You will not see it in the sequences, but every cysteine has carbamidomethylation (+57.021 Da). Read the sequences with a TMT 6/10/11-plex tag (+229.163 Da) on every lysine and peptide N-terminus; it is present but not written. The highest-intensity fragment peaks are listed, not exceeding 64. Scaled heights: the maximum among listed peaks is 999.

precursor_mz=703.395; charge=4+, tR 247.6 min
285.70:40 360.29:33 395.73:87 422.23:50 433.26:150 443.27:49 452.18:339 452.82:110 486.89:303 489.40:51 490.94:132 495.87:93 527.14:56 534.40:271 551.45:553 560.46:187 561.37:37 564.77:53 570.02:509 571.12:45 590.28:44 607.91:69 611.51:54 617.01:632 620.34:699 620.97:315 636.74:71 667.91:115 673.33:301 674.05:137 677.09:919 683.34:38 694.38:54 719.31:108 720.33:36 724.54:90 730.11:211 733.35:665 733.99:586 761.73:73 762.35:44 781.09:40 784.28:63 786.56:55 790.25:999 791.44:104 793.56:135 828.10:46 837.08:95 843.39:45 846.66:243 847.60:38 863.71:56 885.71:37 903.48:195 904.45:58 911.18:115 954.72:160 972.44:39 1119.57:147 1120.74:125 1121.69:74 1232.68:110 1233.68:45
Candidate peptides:
* NVFEALSELIILTASHCLHGK - 99%
Modifications: only the fixed ones
Molecular formula: C121[13C]8H210N30[15N]2O35S
Calculated mass: 2809.5566 Da
Intensity explained: 70%
Bond coverage: 18 of 20
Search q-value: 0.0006
Protein match: Lanosterol 14-alpha demethylase (Cyp51a1, Q64654)
Protein positions: 193-213
Protein's organism: Rattus norvegicus
Precursor neutral mass: 2809.551 Da
Residues the ladder does not order: N1-V2, G20-K21
Ion assignments:
y2 +GK: 433.26
y3++ +H: 285.70
y4 +L: 683.34
y5 +C: 843.39
y5++: 422.23
y6++ +H: 490.94
y7++ +S: 534.40
y8++ +A: 570.02
y9++ +T: 620.34
y10++ +L: 677.09
y11++ +I: 733.35
y13++ +LI: 846.66
y14++ +E: 911.18
y15++ +S: 954.72
b2 +NV: 443.27
b3 +F: 590.28
b4 +E: 719.31
b5++ +A: 395.73
b6 +L: 903.48
b7++ +S: 495.87
b8 +E: 1119.57
b8++: 560.46
b9 +L: 1232.68
b9++: 617.01
b10++ +I: 673.33
b11++ +I: 730.11
b12++ +L: 786.56
b13++ +T: 837.08
b19+++: 793.56
y10-H2O++: 667.91
y11-H2O++: 724.54
b7-H2O: 972.44
b13-H2O++: 828.10
y12++ or y19+++: 790.25
b4 iso1: 720.33
b6 iso1: 904.45
b8 iso1: 1120.74
b9 iso1: 1233.68

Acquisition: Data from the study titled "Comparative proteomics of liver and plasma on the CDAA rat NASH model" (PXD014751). Source species: Rattus norvegicus. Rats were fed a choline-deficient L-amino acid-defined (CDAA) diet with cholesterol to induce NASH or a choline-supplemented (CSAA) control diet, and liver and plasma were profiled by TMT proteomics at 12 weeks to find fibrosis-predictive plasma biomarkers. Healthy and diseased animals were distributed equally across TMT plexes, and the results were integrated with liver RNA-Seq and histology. The sample: strain: Han Wistar (RjHan:WI); time: 12 weeks on diet; diet: CDAA and CSAA animals mixed in one TMT plex. The peptides come from proteins digested with trypsin. Data were collected with CID fragmentation on Orbitrap Fusion Lumos. MS2 resolution: low (0.5 m/z tolerance).